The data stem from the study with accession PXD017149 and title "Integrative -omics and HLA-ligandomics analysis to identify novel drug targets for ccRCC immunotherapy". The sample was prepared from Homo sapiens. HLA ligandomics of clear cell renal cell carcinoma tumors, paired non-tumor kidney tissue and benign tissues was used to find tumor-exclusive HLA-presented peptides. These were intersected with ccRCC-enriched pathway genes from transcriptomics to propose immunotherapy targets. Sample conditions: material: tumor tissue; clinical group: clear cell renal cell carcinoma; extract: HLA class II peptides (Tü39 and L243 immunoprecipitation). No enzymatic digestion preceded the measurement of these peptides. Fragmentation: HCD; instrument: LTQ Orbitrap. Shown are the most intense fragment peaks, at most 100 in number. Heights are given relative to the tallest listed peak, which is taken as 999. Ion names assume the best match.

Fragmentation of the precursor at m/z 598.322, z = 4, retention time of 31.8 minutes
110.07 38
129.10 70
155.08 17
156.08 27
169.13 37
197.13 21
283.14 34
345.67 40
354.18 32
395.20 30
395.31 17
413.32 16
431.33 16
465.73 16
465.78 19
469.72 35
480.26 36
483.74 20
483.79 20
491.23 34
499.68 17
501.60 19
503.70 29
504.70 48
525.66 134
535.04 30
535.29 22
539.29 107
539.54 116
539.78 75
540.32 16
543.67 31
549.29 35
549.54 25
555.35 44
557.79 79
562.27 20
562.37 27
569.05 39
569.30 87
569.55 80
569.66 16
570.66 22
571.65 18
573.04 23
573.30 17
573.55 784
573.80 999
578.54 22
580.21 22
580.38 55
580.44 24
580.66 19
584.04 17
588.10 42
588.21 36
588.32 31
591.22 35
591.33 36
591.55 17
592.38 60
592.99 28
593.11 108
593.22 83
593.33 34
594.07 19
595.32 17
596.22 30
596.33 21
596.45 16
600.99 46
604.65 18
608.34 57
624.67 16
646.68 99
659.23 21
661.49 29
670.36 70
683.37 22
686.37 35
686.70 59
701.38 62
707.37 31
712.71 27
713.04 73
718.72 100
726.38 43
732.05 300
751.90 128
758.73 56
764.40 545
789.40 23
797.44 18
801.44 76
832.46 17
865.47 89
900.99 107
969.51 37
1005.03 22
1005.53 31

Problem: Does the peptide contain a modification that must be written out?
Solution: The answer is no.

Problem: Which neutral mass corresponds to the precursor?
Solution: 2389.259 Da = 4 × (m/z − 1.00728).

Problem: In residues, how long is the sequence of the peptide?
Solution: A total of 22 residues.

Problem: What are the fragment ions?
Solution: 156.08: y1 +H, 480.26: y4 +PAR, 608.34: y11^2, 701.38: y12^2 +W, 751.90: y13^2 +T, 501.60: y13^3, 801.44: y14^2 +V, 865.47: y15^2 +Q, 900.99: y16^2 +A, 600.99: y16^3, 969.51: y17^2 +H, 646.68: y17^3, 1005.03: y18^2 +A, 670.36: y18^3, 713.04: y19^3 +Q, 535.04: y19^4, 732.05: y20^3 +G, 549.29: y20^4, 764.40: y21^3 +P, 573.55: y21^4, 197.13: b2 +VP, 789.40: b8, 395.20: b8^2, 169.13: a2, 594.07: precursor-NH3^4, 283.14: int PGQ, 354.18: int PGQA, 491.23: int PGQAH, 562.27: int PGQAHA, 110.07: imm H, 535.29: y19^4 iso1, 549.54: y20^4 iso1, 573.80: y21^4 iso1, 1005.53: y18^2 iso1

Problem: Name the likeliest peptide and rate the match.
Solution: VPGQAHAQVTWHKRGGSLPARH [0.99]